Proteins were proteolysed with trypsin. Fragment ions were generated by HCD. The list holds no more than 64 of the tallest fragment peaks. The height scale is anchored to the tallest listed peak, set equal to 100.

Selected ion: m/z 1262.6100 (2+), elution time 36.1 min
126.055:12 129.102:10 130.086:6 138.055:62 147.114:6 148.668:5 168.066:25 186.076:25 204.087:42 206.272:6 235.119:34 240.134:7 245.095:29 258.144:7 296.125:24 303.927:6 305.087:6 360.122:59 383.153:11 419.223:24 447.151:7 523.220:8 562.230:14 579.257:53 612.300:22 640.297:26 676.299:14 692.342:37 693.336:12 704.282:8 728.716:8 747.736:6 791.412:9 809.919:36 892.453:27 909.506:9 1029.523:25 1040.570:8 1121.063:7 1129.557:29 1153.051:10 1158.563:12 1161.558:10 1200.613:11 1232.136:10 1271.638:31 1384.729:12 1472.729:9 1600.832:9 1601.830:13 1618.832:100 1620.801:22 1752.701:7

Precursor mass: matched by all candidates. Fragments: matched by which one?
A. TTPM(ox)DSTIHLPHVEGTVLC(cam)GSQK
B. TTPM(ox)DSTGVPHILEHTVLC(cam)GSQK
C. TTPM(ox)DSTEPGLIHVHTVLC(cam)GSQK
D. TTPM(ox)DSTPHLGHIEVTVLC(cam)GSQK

Chosen: B (TTPM(ox)DSTGVPHILEHTVLC(cam)GSQK). Totals of matched b and y ions: 7 for A, 13 for B, 8 for C and 7 for D.

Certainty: very high
Peak identities: 147.11 y1, 419.22 y4, 579.26 y5, 692.34 y6, 791.41 y7, 892.45 y8, 1029.52 y9, 1158.56 y10, 1271.64 y11, 1384.73 y12, 1618.83 y14, 809.92 y14²⁺, 1161.56 y21²⁺, 129.10 y1-H2O, 130.09 y1-NH3, 258.14 y2-NH3, 562.23 y5-NH3, 1600.83 y14-H2O, 1601.83 y14-NH3, 1153.05 y21-NH3²⁺, 235.12 int. PH, 245.10 int. PM(ox), 360.12 int. PM(ox)D